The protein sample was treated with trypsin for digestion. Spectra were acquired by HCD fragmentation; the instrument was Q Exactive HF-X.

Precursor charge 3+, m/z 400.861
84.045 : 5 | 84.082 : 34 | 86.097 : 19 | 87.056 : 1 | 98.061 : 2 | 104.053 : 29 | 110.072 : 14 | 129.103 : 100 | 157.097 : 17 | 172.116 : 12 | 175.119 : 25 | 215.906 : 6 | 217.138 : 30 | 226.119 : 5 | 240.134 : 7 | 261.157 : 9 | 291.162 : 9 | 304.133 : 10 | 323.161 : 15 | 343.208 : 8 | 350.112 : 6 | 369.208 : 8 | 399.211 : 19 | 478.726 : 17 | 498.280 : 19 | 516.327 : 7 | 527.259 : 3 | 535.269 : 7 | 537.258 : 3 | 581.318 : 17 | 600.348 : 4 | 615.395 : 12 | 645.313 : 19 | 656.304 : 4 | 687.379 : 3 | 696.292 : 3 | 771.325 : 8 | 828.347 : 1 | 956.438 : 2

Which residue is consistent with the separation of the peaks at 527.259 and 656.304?
Delta = 129.045; match: glutamate (E) (residue mass 129.043).

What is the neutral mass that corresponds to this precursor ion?
A neutral mass of 1199.561 Da follows from (m/z − 1.00728) × 3.

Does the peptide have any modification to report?
No.

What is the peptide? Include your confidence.
1) MLGKDEHENK 99%

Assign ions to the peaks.
84.045	E-18 immonium
84.082	K-17 immonium
86.097	L/I immonium
87.056	N immonium
104.053	M immonium
110.072	H immonium
129.103	y_1-18
217.138	a_2
261.157	y_2
478.726	y_8(2+)
527.259	y_4
535.269	y_9(2+)
656.304	y_5
771.325	y_6
956.438	y_8

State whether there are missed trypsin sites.
Total missed: 1 (after K4).

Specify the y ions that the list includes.
y2, y4, y5, y6, y8 and y9.